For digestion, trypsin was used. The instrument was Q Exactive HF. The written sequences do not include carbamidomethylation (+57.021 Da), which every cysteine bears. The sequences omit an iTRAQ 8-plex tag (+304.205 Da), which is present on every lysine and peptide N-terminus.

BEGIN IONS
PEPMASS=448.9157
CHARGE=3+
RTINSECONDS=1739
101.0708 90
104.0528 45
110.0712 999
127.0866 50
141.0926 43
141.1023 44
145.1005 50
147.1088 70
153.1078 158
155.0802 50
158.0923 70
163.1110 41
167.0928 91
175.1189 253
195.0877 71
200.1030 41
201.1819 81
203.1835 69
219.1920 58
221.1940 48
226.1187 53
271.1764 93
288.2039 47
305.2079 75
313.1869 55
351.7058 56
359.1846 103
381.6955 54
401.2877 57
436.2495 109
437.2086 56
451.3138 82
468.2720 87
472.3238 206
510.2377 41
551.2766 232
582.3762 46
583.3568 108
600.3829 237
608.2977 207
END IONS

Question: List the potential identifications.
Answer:
* MDGHQALLR [firm]

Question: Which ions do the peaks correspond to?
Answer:
Q immonium: 101.07
M immonium: 104.05
H immonium: 110.07
y1-NH3: 158.09
GH-CO internal: 167.09
y1: 175.12
GH internal: 195.09
QA internal: 200.10
y2-NH3: 271.18
y2: 288.20
QAL internal: 313.19
y3: 401.29
b1: 436.25
b5^2+: 437.21
y4: 472.32
b2: 551.28
y5-NH3: 583.36
y5: 600.38
b3: 608.30

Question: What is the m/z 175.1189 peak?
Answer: m/z 175.1189 is assigned as y1, that is, the last residue (R), charge 1+.

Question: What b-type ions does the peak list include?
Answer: b1, b2, b3 and b5.

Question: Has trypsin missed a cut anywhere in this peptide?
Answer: There are none.

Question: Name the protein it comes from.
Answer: Sema domain-containing protein (A0A8C2RQR4), residues 1065 to 1073 (not unique: other genes encoding it, 1).